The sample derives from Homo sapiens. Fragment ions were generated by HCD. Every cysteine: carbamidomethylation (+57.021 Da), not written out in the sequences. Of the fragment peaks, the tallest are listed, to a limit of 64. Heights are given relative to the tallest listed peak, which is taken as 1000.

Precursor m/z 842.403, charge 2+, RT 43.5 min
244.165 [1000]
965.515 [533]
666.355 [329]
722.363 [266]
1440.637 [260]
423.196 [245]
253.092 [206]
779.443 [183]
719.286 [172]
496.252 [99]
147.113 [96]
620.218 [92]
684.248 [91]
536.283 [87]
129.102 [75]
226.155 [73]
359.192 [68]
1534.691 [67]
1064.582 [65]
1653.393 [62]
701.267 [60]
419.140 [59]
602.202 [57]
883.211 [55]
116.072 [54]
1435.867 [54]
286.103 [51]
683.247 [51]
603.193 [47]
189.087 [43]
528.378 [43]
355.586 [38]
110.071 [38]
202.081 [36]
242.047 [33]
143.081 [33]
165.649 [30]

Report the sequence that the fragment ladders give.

Given a precursor m/z of 842.403 and a charge of 2+, the neutral mass equals 1682.791 Da.

The y ladder begins at 19.018 (water plus a proton) and is read from the C-terminus:
y1 147.113: +128.095 = K
y2 244.165: +97.052 = P
y3 359.192: +115.027 = D
y4 496.252: +137.060 = H
y6 666.355: +170.103 = a gap consistent with A + V, or G + L/I
y7 779.443: +113.088 = L/I
y8 965.515: +186.072 = W
y9 1064.582: +99.067 = V
From: last y ion; to: whole peptide (MH+); difference: 619.22 = an unassigned stretch

Starting from a proton (1.007), the b series reads from the N-terminus:
b2 189.087: +188.080 = a gap consistent with G + M, or S + T
b4 419.140: +230.053 = possibly D + D
b6 620.218: +201.078 = a gap consistent with N + S
b7 719.286: +99.068 = V
b? 1440.637: +721.351 = an unassigned stretch
The whole peptide (MH+ - H2O) lies 225.15 above the last b ion, matching a gap consistent with K + P

Sequence with mass gaps: {188.080}{230.053}{201.078}VWL{170.103}HDPK. L stands for leucine or isoleucine, which have the same mass.

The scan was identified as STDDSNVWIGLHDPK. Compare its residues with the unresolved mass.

ST weighs 188.080, for the gap of 188.080.
DD weighs 230.054, for the gap of 230.053.
SN weighs 201.075, for the gap of 201.078.
GL weighs 170.106, for the gap of 170.103.
Calculated mass 1682.790 Da; observed 1682.791 Da.

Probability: 99%
Peak labels: 110.071: imm(H) | 129.102: y1-H2O | 147.113: y1 | 189.087: b2 | 202.081: internal-SN | 226.155: y2-H2O | 244.165: y2 | 253.092: internal-HD | 286.103: b3-H2O | 359.192: y3 | 419.140: b4 | 423.196: internal-GLHD | 496.252: y4 | 602.202: b6-H2O | 603.193: b6-NH3 | 620.218: b6 | 666.355: y6 | 701.267: b7-H2O | 719.286: b7 | 779.443: y7 | 965.515: y8 | 1064.582: y9 | 1440.637: b13